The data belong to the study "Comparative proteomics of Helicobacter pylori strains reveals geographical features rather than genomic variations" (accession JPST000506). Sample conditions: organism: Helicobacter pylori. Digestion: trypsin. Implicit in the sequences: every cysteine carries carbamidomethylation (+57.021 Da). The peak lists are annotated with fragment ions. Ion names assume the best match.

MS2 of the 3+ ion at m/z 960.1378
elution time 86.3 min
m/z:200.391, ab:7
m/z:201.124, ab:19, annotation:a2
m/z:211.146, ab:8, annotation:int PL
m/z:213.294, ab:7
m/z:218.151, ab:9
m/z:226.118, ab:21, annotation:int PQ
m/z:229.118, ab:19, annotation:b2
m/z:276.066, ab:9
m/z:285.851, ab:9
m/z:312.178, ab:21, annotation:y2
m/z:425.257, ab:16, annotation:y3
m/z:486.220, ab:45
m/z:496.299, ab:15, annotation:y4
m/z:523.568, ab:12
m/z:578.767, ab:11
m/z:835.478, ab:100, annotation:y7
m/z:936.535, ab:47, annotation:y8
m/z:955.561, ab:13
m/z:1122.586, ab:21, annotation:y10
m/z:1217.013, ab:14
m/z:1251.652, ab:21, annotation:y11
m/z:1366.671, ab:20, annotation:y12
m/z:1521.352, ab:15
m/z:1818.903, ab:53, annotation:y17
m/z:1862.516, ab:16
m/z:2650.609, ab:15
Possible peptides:
- IDIEGAWQFPQGGIDEGETPLEALHR | 90%
Modified residues: none | Precursor mass error: -0.6 ppm | Share of listed intensity explained: 68% | Bond coverage: 10 of 25 | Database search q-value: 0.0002 | From protein: RNA pyrophosphohydrolase (rppH, O25826) | Residues: 31-56 | Taxon: Helicobacter pylori | Measured neutral mass: 2877.392 Da